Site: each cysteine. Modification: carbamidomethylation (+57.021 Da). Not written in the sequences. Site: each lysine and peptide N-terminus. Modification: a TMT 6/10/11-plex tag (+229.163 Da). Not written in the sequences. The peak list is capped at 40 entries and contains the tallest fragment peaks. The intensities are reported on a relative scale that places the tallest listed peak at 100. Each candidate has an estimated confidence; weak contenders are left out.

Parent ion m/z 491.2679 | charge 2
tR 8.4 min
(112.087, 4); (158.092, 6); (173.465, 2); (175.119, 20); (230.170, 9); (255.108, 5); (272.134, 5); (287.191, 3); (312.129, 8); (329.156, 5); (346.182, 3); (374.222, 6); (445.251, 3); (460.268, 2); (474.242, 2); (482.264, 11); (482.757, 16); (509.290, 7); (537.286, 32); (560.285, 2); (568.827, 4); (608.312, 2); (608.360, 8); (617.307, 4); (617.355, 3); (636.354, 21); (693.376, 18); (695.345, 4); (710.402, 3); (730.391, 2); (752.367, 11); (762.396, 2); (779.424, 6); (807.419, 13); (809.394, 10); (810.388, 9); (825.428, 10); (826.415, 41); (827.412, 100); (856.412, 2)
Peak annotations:
112.087 immonium R-NH3
158.092 y1-NH3
175.119 y1
230.170 tag ion
272.134 y2-NH3
287.191 b1
329.156 y3-NH3
346.182 y3
374.222 b2
445.251 y4
482.264 precursor-H2O²⁺
482.757 precursor-NH3²⁺
509.290 a3
537.286 b3
608.312 y5
608.360 a4
636.354 b4
693.376 b5
695.345 y6
779.424 a6
807.419 b6
Proposed sequence: GSYVGNR
Certainty: very strong, 99%
Mods: only the fixed ones; Molecular formula: C39[13C]4H69N12[15N]O13; Monoisotopic mass: 980.5242 Da; Share of listed intensity explained: 47%; Order not shown by the fragments: none

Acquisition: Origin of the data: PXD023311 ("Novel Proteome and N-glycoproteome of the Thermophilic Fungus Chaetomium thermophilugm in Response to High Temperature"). The sample was prepared from Thermochaetoides thermophila. Sample conditions: strain: CGMCC 3.17990; material: mycelium; medium: CCM medium; time: 3 days growth; temperature: 30, 50 and 55 °C mixed in one TMT set; fraction: 11. Protein digestion was performed with trypsin. Instrument: Q Exactive Plus (fragmentation by HCD).